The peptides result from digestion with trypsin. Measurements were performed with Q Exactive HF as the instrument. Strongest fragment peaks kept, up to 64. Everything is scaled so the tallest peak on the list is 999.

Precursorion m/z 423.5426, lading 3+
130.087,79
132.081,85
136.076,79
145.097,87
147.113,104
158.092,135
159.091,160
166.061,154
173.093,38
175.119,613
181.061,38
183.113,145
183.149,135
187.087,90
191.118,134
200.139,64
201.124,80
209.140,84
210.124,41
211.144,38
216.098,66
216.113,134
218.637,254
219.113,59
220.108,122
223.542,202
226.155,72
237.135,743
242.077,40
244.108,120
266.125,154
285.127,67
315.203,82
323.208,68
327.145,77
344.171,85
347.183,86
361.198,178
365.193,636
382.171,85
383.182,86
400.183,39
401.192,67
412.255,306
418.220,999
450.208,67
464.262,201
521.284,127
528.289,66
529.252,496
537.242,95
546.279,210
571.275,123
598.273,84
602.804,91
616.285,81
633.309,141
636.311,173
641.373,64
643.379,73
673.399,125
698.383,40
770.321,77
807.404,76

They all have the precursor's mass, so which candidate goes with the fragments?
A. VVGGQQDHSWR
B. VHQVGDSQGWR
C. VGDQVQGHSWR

B, peptide VHQVGDSQGWR.

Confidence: 0.99
Fragment ions: y3+ (418.220); b2+ (237.135); b3+ (365.193); y1+ (175.119); y4-NH3+ (529.252); y4+ (546.279); b4+ (464.262); y2+ (361.198); b6+ (636.311); Imm-W (159.091); internal HQ (266.125); y5+ (633.309); y1-NH3+ (158.092); internal GW-CO (216.113); b5+ (521.284); internal GW (244.108); b3-H2O+ (347.183); y2-NH3+ (344.171); a2+ (209.140); y5-NH3+ (616.285); y3-NH3+ (401.192); internal SQ (216.098); internal QVGD (400.183)